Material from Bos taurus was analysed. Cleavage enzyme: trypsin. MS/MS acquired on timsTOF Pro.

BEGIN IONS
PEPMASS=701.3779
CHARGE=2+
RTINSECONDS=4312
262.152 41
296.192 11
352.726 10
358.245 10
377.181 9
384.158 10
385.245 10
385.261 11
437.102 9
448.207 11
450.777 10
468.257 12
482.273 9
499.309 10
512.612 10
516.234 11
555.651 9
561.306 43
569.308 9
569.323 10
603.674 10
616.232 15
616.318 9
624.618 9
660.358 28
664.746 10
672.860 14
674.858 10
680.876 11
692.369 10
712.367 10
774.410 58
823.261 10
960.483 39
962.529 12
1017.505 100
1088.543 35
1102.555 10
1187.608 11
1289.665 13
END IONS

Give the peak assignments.
262.152 (y2+); 377.181 (y3+); 448.207 (y4+); 561.306 (y5+); 660.358 (y6+); 774.410 (y7+); 960.483 (y8+); 1017.505 (y9+); 1088.543 (y10+); 1187.608 (y11+); 385.245 (b4+); 296.192 (b3-H2O+); 692.369 (p-H2O++)

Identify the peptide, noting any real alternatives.
ITVAGWNVLADSR
Reliability: 99%

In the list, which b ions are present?
b4.

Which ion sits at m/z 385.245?
That peak, m/z 385.245, is b4+: the first 4 residues (ITVA), charge 1+.

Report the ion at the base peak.
Identity of m/z 1017.505: y9+ - the last 9 residues (GWNVLADSR), charge 1+.